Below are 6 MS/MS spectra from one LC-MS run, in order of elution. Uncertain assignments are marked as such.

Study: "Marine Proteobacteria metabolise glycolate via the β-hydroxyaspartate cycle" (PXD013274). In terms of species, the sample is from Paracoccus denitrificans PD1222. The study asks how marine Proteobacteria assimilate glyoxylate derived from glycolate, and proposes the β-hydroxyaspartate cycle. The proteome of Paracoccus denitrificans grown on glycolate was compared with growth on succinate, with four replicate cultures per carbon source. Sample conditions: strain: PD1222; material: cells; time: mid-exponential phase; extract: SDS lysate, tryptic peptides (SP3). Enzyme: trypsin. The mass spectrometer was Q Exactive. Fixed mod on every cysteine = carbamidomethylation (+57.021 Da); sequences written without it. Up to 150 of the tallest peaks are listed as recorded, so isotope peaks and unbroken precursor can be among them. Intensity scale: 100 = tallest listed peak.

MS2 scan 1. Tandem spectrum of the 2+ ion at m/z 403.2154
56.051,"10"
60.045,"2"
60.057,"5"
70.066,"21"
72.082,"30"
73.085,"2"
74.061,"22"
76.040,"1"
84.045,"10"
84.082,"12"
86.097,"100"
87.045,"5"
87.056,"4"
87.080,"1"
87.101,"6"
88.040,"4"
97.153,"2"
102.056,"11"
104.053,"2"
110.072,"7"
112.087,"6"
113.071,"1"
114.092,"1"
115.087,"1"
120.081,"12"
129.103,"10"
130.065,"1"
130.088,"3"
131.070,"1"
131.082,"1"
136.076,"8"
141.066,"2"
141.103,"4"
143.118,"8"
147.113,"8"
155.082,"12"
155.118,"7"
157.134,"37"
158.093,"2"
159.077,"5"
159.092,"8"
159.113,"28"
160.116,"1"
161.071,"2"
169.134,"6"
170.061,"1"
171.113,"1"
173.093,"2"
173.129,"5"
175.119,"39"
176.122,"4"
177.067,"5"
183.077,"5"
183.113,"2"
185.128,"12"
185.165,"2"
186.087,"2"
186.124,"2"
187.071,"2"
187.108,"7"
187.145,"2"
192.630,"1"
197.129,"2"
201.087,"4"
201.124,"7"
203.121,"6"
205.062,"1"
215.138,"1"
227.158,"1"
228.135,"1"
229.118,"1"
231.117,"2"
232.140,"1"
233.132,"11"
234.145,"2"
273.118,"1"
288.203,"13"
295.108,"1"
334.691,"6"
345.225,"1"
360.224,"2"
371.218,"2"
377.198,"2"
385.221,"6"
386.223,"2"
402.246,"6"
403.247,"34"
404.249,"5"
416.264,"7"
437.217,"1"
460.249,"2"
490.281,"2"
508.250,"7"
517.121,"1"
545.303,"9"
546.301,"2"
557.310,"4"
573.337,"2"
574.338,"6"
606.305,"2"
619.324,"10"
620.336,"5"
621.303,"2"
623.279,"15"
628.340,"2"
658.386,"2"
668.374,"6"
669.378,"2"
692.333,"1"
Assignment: LAEM[Oxidation]GLR [50%]
Precursor neutral mass: 804.416 Da
Identified fragments:
- immonium E-H2O, 84.045
- immonium L/I, 86.097
- immonium E, 102.056
- immonium M, 104.053
- immonium R-NH3, 112.087
- a2, 157.134
- y1-NH3, 158.093
- y1, 175.119
- y1 isotope, 176.122
- b2, 185.128
- y2, 288.203
- y3, 345.225
- precursor-CH4SO 2+, 371.218
- y5, 621.303
- y6-CH4SO, 628.340
- y6, 692.333

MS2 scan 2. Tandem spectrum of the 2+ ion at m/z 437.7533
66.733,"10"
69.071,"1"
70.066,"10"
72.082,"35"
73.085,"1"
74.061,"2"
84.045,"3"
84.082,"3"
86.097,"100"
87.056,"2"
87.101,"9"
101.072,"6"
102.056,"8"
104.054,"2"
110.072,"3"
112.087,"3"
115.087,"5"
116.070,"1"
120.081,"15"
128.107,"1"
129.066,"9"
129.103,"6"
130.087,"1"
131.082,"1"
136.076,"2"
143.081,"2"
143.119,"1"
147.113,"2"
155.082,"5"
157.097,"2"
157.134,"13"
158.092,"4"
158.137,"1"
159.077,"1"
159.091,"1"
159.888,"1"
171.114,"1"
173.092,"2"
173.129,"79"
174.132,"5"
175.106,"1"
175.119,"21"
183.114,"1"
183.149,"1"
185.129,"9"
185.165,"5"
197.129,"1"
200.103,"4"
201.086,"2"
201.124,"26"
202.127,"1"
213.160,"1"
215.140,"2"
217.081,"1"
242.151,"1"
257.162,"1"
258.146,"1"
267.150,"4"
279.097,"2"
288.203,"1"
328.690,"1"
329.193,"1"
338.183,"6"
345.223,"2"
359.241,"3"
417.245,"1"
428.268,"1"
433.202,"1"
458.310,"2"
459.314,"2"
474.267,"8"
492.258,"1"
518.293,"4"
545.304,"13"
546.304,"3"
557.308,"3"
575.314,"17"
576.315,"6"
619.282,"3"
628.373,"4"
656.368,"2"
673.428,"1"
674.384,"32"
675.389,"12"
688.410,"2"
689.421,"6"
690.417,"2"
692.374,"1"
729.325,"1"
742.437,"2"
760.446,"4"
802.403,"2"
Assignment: SIVGTLER [80%]
Precursor neutral mass: 873.492 Da
Identified fragments:
- immonium V, 72.082
- immonium V isotope, 73.085
- immonium T, 74.061
- immonium E-H2O, 84.045
- immonium L/I, 86.097
- immonium L/I isotope, 87.101
- immonium E, 102.056
- immonium R-NH3, 112.087
- VG-CO internal, 129.103
- GT-CO internal, 131.082
- VG internal, 157.097
- y1-NH3, 158.092
- GT internal, 159.077
- a2, 173.129
- a2 isotope, 174.132
- y1, 175.119
- b2-H2O, 183.114
- IV-CO internal, 185.165
- TL-H2O internal, 197.129
- b2, 201.124
- b2 isotope, 202.127
- IV internal, 213.160
- TL internal, 215.140
- VGT internal, 258.146
- y6-H2O 2+, 328.690
- y3, 417.245
- y4, 518.293
- y5-H2O, 557.308
- y5, 575.314
- y5 isotope, 576.315
- y6-H2O, 656.368
- y6, 674.384
- y6 isotope, 675.389

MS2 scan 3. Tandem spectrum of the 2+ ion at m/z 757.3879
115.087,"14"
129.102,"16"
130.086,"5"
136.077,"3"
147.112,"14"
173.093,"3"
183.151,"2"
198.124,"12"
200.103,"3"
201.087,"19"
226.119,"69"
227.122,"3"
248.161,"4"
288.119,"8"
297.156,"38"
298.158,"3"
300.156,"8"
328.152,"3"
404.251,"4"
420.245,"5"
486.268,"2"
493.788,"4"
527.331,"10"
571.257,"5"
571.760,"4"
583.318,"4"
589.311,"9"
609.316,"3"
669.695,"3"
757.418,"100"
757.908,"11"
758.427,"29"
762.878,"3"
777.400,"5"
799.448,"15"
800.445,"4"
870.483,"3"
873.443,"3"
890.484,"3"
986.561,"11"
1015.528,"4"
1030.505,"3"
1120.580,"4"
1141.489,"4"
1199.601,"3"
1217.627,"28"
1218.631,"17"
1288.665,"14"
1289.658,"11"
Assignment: PQAPTEIDLETATK [90%]
Modifications: none; Precursor error: -3.9 ppm; Precursor neutral mass: 1512.761 Da; Order not fixed by the main ion series: P1-Q2, T5-E6, D8-E10, T11-A12
Identified fragments:
- y1-H2O, 129.102
- y1-NH3, 130.086
- y1, 147.112
- TA internal, 173.093
- a2, 198.124
- QA internal, 200.103
- b2, 226.119
- b2 isotope, 227.122
- y2, 248.161
- b3, 297.156
- b3 isotope, 298.158
- PTE internal, 328.152
- y4, 420.245
- y11 2+, 609.316
- y7, 777.400
- y8, 890.484
- y10, 1120.580
- y11, 1217.627
- y11 isotope, 1218.631
- y12, 1288.665
- y12 isotope, 1289.658

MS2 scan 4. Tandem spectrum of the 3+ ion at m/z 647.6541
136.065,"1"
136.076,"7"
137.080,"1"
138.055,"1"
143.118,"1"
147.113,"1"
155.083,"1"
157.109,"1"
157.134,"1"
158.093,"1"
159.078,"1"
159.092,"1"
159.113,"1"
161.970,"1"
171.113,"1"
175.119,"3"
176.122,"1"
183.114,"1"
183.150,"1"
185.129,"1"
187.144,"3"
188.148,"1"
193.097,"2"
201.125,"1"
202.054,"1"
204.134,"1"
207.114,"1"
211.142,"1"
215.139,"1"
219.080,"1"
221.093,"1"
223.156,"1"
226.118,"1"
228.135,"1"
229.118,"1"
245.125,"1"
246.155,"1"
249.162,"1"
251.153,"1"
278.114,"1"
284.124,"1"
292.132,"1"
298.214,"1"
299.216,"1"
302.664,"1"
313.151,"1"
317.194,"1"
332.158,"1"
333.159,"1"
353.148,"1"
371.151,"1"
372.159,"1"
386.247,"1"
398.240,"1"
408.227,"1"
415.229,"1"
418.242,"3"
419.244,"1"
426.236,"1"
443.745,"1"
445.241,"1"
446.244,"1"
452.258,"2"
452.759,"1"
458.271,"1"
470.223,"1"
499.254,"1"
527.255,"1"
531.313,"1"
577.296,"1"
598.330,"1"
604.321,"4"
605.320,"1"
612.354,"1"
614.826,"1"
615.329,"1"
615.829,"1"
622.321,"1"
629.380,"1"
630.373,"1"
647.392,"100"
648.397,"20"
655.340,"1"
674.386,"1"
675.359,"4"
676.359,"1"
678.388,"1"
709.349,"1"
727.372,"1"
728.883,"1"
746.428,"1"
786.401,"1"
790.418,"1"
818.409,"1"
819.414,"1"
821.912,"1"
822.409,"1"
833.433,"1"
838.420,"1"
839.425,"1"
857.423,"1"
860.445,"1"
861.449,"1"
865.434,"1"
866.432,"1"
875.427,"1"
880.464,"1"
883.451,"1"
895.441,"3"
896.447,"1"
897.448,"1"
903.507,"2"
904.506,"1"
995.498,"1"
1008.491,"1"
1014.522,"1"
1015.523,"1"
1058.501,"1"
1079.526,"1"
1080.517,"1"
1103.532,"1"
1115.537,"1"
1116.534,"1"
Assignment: EVKPGESVGYGYAWTAAR [90%]
Modifications: none; Precursor error: -1.2 ppm; Precursor neutral mass: 1939.940 Da; Order not fixed by the main ion series: E1-V2, K3-S7
Identified fragments:
- immonium Y, 136.076
- immonium Y isotope, 137.080
- PG internal, 155.083
- y1-H2O, 157.109
- y1-NH3, 158.093
- immonium W, 159.092
- y1, 175.119
- y1 isotope, 176.122
- GY-CO internal, 193.097
- a2, 201.125
- GY internal, 221.093
- b2, 229.118
- y2, 246.155
- GYG internal, 278.114
- PGE internal, 284.124
- GYA internal, 292.132
- y5 2+, 302.664
- y3, 317.194
- y4, 418.242
- y4 isotope, 419.244
- PGESV internal, 470.223
- y5, 604.321
- y5 isotope, 605.320
- b6-H2O, 622.321
- y6, 675.359
- y6 isotope, 676.359
- b7-H2O, 709.349
- b7, 727.372
- y7, 838.420
- y7 isotope, 839.425
- b9-H2O, 865.434
- b9-H2O isotope, 866.432
- b9, 883.451
- y8, 895.441
- y8 isotope, 896.447
- y8 2nd isotope, 897.448
- y9, 1058.501
- b11, 1103.532
- y10, 1115.537
- y10 isotope, 1116.534

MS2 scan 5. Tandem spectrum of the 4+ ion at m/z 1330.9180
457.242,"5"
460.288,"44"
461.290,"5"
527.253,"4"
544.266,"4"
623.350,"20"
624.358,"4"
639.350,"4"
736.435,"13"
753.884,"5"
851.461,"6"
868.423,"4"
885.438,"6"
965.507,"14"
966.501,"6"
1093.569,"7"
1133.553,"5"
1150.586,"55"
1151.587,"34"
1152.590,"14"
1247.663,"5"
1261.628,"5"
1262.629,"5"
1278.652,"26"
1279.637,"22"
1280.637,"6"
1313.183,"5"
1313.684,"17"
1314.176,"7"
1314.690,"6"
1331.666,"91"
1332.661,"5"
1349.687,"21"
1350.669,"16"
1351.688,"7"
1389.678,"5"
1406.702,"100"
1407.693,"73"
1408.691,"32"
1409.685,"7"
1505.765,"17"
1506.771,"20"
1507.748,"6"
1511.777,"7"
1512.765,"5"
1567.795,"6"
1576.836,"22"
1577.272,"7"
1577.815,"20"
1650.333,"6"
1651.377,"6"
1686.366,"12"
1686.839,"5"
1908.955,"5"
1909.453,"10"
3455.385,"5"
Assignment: unidentified
Precursor neutral mass: 5319.643 Da

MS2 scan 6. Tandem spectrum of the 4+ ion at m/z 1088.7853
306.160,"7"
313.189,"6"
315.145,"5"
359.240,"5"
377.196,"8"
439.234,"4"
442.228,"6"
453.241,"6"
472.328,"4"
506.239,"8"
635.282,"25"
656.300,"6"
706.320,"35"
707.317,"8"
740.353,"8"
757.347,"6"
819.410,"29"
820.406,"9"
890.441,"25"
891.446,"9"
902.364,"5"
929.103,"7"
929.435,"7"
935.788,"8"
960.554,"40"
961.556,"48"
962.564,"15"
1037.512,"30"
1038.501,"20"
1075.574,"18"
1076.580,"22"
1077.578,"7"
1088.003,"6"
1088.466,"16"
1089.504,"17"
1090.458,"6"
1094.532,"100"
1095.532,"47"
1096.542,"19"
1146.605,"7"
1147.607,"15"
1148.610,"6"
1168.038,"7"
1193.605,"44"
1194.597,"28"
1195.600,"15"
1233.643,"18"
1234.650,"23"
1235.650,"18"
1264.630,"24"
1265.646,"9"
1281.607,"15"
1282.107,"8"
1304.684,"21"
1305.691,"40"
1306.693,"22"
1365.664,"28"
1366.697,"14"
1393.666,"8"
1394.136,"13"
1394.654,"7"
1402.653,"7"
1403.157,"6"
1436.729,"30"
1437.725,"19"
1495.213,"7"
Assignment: QWGSITAGHPEFGHAEGVETTTGPLGQGIATAVGFAIAEEAMR [90%]
Modifications: none; Precursor error: +3.5 ppm; Precursor neutral mass: 4351.112 Da; Order not fixed by the main ion series: Q1-W2, G3-I29, A30-T31, M42-R43
Identified fragments:
- y2, 306.160
- b2, 315.145
- y3, 377.196
- y4, 506.239
- y5, 635.282
- y6, 706.320
- y7, 819.410
- y7 isotope, 820.406
- y8, 890.441
- y8 isotope, 891.446
- y9, 1037.512
- y10, 1094.532
- y10 isotope, 1095.532
- y10 2nd isotope, 1096.542
- y11, 1193.605
- y12, 1264.630
- y14, 1436.729
- y14 isotope, 1437.725
Further peaks fit a co-eluting peptide: NVVESDEEWPSVGWETIASADPDYIIIAR [z=3] - b3 313.189, y3 359.240, b4 442.228, y4 472.328, y8 960.554, y9 1075.574, y11 1233.643, y12 1304.684